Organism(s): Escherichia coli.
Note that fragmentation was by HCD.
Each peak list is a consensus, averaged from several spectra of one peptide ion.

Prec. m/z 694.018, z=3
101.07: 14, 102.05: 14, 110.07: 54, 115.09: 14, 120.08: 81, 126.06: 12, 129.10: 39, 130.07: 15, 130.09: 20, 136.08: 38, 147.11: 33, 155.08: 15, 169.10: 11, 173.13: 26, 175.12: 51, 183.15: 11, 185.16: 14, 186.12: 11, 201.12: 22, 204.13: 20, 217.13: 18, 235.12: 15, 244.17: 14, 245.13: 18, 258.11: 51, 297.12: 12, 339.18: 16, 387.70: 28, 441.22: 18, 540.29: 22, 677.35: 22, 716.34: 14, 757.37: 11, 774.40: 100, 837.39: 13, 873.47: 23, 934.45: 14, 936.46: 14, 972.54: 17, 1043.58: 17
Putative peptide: SSPPPFYNFAVVPHVHER - good, 90%
Theoretical neutral mass: 2079.0326 Da | Intensity explained: 59% | Species: Escherichia coli
Fragment assignments: 175.12 = y1, 441.22 = y3, 540.29 = y4, 677.35 = y5, 339.18 = y5(2+), 774.40 = y6, 387.70 = y6(2+), 873.47 = y7, 972.54 = y8, 1043.58 = y9, 757.37 = y6-NH3, 217.13 = PF-CO internal, 235.12 = PH internal, 245.13 = PF internal, 716.34 = PPPFYN internal, 102.05 = immonium E, 110.07 = immonium H, 120.08 = immonium F, 136.08 = immonium Y